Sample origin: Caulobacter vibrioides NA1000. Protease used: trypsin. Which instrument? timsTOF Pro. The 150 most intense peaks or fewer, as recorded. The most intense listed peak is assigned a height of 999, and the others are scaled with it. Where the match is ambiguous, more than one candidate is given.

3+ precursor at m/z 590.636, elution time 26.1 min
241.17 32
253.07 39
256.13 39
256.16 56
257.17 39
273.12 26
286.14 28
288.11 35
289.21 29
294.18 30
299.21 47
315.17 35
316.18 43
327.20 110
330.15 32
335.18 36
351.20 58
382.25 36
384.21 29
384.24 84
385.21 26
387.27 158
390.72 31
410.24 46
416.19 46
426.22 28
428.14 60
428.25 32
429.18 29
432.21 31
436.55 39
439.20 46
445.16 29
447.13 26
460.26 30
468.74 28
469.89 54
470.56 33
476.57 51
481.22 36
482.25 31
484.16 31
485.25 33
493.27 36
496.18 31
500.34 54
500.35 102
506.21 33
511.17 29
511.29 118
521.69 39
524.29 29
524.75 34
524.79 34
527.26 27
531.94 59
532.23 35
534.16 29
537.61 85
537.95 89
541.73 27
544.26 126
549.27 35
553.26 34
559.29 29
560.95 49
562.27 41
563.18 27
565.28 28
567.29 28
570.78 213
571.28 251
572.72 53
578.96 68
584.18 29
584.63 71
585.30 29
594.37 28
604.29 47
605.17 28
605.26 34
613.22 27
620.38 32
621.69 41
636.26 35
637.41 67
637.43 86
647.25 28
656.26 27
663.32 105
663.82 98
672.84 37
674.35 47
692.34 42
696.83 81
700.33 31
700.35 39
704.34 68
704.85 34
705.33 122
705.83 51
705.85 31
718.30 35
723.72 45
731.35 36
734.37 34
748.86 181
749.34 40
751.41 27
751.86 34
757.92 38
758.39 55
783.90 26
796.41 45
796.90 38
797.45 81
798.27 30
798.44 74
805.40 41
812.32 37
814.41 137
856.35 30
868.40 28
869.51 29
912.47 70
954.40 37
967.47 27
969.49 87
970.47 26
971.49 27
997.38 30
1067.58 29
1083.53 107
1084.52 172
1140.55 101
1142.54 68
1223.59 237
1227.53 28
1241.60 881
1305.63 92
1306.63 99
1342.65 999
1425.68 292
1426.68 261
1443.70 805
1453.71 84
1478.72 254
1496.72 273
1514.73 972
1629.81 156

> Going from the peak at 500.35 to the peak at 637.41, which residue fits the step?
The separation is 137.06, consistent with histidine (H) at residue mass 137.06.

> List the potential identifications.
AAIATTTGNGDC(cam)HLVLR [very high]

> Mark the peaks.
387.27 y3 +VLR | 500.35 y4 +L | 637.41 y5 +H | 797.45 y6 +C(cam) | 912.47 y7 +D | 969.49 y8 +G | 485.25 y8^2 | 1083.53 y9 +N | 1140.55 y10 +G | 570.78 y10^2 | 1241.60 y11 +T | 1342.65 y12 +T | 1443.70 y13 +T | 1514.73 y14 +A | 814.41 y15^2 +I | 256.16 b3 +AAI | 327.20 b4 +A | 428.25 b5 +T | 620.38 y5-17 | 390.72 y6-17^2 | 562.27 y10-17^2 | 1223.59 y11-18 | 663.32 y12-17^2 | 1425.68 y13-18 | 1496.72 y14-18 | 748.86 y14-18^2 | 805.40 y15-18^2 | 410.24 b5-18 | 511.29 b6-18 | 584.63 precursor-18^3 | 273.12 internal TGN | 447.13 internal NGDC(cam) | 571.28 y10^2 13C | 663.82 y12-17^2 13C | 798.44 y6 13C | 1426.68 y13-18 13C